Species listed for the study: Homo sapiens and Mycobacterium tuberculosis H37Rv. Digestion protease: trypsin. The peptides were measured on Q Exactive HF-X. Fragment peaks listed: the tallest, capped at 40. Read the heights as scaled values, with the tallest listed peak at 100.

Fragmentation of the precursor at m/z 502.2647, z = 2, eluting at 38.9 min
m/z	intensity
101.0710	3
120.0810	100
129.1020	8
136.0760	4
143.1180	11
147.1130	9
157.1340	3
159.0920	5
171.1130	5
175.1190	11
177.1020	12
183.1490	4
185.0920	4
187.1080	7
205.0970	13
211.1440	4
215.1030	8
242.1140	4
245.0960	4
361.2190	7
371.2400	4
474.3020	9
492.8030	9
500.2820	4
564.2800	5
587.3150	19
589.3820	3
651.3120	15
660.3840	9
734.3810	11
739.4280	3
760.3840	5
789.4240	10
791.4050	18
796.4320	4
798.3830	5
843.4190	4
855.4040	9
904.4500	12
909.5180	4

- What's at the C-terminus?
  Arginine, i.e. R.

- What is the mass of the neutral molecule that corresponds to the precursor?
  The m/z less the proton mass (1.00728), all multiplied by 2, is 1002.515 Da.

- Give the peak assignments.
  159.0920 imm(W)
175.1190 y1
187.1080 a2
215.1030 b2
361.2190 y3
474.3020 y4
660.3840 y5
789.4240 y6
904.4500 y7

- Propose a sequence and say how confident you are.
  #1 VDEWISVR [very high]
Probably mixed in: FGFSEIM(+15.99)R [z=2] - b2 205.0970, y4 564.2800, y5 651.3120, y6 798.3830, y7 855.4040